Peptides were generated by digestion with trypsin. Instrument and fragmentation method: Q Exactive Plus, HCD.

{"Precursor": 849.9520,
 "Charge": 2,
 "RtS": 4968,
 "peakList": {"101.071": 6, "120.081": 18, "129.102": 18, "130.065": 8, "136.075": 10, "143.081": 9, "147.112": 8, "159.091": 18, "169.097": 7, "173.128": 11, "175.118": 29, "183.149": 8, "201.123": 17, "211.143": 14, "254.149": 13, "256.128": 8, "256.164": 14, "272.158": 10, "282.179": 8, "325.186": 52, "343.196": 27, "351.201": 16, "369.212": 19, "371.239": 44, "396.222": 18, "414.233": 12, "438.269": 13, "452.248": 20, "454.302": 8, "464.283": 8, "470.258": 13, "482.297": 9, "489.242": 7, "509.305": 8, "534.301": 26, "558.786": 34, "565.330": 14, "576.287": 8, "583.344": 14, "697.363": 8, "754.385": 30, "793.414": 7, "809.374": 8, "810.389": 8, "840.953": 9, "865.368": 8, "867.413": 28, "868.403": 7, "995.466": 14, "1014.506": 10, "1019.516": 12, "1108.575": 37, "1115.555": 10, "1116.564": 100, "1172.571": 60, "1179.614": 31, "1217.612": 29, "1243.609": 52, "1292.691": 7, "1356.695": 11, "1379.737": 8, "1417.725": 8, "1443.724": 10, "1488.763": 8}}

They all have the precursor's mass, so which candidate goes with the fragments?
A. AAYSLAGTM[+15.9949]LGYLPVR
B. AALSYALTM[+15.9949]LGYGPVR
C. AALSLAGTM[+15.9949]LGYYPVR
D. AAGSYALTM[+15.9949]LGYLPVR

C
Matched fragment ions of the b and y series: 3 for A, 8 for B, 14 for C and 3 for D.

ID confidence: almost certain, 99%
Peak assignments: 175.118 is y1, 371.239 is y3, 534.301 is y4, 697.363 is y5, 754.385 is y6, 1014.506 is y8, 1115.555 is y9, 1172.571 is y10, 1243.609 is y11, 1356.695 is y12, 1443.724 is y13, 143.081 is b2, 256.164 is b3, 343.196 is b4, 1108.575 is y10-CH4SO, 1179.614 is y11-CH4SO, 1292.691 is y12-CH4SO, 325.186 is b4-H2O, 438.269 is b5-H2O, 509.305 is b6-H2O, 254.149 is int ALS-H2O, 272.158 is int ALS, 136.075 is imm(Y)